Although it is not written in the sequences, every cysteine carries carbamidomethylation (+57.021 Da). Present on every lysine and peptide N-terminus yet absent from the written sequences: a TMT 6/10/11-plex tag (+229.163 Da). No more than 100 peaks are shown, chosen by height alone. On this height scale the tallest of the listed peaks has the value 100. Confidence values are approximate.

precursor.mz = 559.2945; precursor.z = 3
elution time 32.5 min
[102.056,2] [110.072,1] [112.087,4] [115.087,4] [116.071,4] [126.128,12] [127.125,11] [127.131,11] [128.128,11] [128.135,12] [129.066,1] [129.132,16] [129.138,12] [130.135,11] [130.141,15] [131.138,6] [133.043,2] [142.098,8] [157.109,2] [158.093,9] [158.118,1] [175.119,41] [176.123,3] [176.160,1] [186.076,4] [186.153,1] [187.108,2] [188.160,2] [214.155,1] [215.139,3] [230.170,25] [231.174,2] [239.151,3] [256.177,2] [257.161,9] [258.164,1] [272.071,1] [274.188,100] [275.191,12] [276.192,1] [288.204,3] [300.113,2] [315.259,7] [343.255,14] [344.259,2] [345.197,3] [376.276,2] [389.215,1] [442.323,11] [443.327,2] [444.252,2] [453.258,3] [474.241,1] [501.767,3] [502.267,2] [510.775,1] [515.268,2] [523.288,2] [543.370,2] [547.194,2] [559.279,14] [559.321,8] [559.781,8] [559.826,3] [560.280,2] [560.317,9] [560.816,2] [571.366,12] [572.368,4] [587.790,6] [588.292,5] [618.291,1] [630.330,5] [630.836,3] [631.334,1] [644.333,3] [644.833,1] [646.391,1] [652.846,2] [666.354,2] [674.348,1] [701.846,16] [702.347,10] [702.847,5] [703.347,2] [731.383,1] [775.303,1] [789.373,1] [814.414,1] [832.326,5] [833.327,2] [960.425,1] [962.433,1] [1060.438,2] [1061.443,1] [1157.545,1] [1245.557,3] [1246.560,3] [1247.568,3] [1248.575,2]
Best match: IVECRDDGIDVR
P(correct): 99%
Modifications: only the fixed ones; Elemental formula: C66[13C]4H119N20[15N]O24S; Theoretical neutral mass: 1674.8562 Da; Precursor mass error: +3.3 ppm; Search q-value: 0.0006; Taxon: Mus musculus; Measured neutral mass: 1674.862 Da; Residues whose order the peaks leave open: C4-R5, D7-G8
Identified fragments:
* 274.188 = y2
* 175.119 = y1
* 230.170 = whole tag
* 701.846 = b10++
* 129.132 = tag reporter
* 130.141 = tag reporter
* 343.255 = b1
* 275.191 = y2 isotope
* 128.135 = tag reporter
* 129.138 = tag reporter
* 571.366 = b3
* 126.128 = tag reporter
* 127.131 = tag reporter
* 442.323 = b2
* 130.135 = tag reporter
* 128.128 = tag reporter
* 127.125 = tag reporter
* 702.347 = b10++ isotope
* 158.093 = y1-NH3
* 257.161 = y2-NH3
* 315.259 = a1
* 131.138 = tag reporter
* 587.790 = b8++
* 702.847 = b10++ 2nd isotope
* 588.292 = b8++ isotope
* 112.087 = R-NH3 immonium
* 572.368 = b3 isotope
* 501.767 = b6++
* 176.123 = y1 isotope
* 644.333 = b9++
* 547.194 = int. CRDD
* 133.043 = C(cam) immonium
* 502.267 = b6++ isotope
* 231.174 = whole tag isotope
* 443.327 = b2 isotope
* 256.177 = y2-H2O
* 543.370 = a3
* 157.109 = y1-H2O
* 703.347 = b10++ 3rd isotope
* 344.259 = b1 isotope
* 444.252 = b5++
* 102.056 = E immonium
* 1157.545 = b8-NH3
* 789.373 = y7
* 644.833 = b9++ isotope
* 276.192 = y2 2nd isotope
* 258.164 = y2-NH3 isotope
* 674.348 = y6
* 389.215 = y3

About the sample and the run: Organism(s): Mus musculus. Conditions of this sample: strain: C57BL/6 background; material: tibialis anterior muscle; health: mixed: healthy and Duchenne muscular dystrophy models; multiplexed genotypes: wild type, mdx, mdx52 (3 mice each); fraction: IEF fraction 27. The sample was digested using trypsin. Data were collected with HCD fragmentation on Q Exactive.